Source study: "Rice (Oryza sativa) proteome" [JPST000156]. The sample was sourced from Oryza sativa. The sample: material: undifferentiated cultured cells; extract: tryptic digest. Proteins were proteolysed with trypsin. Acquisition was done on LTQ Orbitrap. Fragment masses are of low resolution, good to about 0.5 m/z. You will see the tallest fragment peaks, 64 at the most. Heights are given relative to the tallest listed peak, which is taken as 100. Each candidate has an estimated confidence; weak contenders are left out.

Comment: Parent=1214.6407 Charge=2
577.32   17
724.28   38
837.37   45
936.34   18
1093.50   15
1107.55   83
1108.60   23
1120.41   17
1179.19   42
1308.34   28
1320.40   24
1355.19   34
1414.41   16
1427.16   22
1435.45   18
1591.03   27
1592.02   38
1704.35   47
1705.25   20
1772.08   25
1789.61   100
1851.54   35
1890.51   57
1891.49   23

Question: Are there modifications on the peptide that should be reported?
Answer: No.

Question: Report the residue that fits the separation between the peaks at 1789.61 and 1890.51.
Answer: For a gap of 100.90, the match is threonine (T), with residue mass 101.05.

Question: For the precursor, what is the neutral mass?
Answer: Using (m/z − 1.00728) × 2, the mass is 2427.267 Da.

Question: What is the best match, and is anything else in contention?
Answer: DVPIITPAELAEADGVIFGFPTR
Confidence: secure, 99%

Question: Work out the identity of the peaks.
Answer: 577.32 (y5), 724.28 (y6), 837.37 (y7), 936.34 (y8 or b9), 1107.55 (y21 2+), 1120.41 (b11), 1179.19 (y11), 1308.34 (y12), 1320.40 (b13), 1435.45 (b14), 1789.61 (y17), 1851.54 (b18), 1890.51 (y18), 1891.49 (y18 isotope)

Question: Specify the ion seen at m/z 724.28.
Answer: m/z 724.28 is identified as y6, representing the last 6 residues (FGFPTR), charge 1+.

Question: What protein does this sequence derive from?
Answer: NAD(P)H dehydrogenase (quinone) (Os08g0139200, B9FZ00), residues 59 to 81.